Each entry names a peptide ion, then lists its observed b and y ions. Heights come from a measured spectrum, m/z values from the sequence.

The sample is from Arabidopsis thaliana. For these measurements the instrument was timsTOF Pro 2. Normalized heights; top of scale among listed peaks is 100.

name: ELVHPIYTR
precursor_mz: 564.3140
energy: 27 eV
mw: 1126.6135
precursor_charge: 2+
peaks:
- [439.230, 18, "y3"]
- [479.261, 44, "b4"]
- [552.314, 65, "y4"]
- [576.314, 43, "b5"]
- [649.367, 100, "y5"]
- [786.426, 40, "y6"]
- [852.461, 41, "b7"]
- [885.494, 33, "y7"]

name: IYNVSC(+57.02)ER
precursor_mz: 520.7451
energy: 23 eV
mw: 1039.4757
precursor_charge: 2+
peaks:
- [391.198, 26, "b3"]
- [464.192, 82, "y3"]
- [490.266, 53, "b4"]
- [551.224, 21, "y4"]
- [650.293, 63, "y5"]
- [764.336, 100, "y6"]
- [927.399, 82, "y7"]

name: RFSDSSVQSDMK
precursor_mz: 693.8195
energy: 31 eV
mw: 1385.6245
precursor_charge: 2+
peaks:
- [391.209, 90, "b3"]
- [506.236, 78, "b4"]
- [680.300, 67, "b6"]
- [779.368, 51, "b7"]
- [881.403, 64, "y8"]
- [994.459, 100, "b9"]
- [1083.462, 70, "y10"]
- [1109.486, 95, "b10"]
- [1240.526, 21, "b11"]

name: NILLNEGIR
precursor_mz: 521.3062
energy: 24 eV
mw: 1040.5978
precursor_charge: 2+
peaks:
- [228.134, 7, "b2"]
- [345.224, 36, "y3"]
- [474.267, 37, "y4"]
- [588.310, 100, "y5"]
- [697.388, 37, "b6"]
- [701.394, 29, "y6"]
- [814.478, 41, "y7"]